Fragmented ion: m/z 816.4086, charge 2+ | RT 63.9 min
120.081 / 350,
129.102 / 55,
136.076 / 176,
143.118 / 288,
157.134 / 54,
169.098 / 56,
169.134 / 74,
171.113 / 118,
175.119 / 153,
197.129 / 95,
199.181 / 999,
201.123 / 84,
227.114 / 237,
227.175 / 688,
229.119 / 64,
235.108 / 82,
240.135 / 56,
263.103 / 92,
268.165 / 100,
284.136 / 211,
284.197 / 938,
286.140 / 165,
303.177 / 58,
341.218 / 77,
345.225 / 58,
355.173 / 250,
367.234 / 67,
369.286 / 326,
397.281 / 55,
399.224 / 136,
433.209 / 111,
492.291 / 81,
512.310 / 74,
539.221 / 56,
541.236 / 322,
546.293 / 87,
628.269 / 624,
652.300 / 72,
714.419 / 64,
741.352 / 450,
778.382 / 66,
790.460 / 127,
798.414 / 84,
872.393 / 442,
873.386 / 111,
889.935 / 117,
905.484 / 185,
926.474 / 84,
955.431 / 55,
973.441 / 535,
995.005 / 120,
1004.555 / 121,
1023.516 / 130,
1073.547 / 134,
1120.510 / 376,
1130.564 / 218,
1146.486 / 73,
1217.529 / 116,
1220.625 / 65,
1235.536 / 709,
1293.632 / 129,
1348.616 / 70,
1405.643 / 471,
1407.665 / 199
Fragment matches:
- Imm-F, 120.08
- int LG-CO, 143.12
- int LG, 171.11
- a2, 199.18
- int LS, 201.12
- y2, 227.11
- b2, 227.18
- int ID, 229.12
- int DF-CO, 235.11
- int DF, 263.10
- y3, 284.14
- b3, 284.20
- int GID, 286.14
- y4, 355.17
- a4, 369.29
- b4, 397.28
- int LGID, 399.22
- int GIDF, 433.21
- b5, 512.31
- y6, 541.24
- y7, 628.27
- y8, 741.35
- y9, 872.39
- y10-H2O, 955.43
- y10, 973.44
- b9, 1004.56
- y11, 1120.51
- y12-H2O, 1217.53
- y12, 1235.54
- y13, 1348.62
- y14, 1405.64
Suggested sequence: LLGIDFTMLSGEAGHA
Assignment confidence: near certain, 99%
Modified residues: none
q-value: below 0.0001
Measured neutral mass: 1630.803 Da
Stretches of unproven order: G11-E12, H15-A16

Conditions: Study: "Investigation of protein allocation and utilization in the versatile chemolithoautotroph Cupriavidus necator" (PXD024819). Taxon: Cupriavidus necator H16. Digestion protease: trypsin. Fragmentation: HCD; instrument: Q Exactive HF.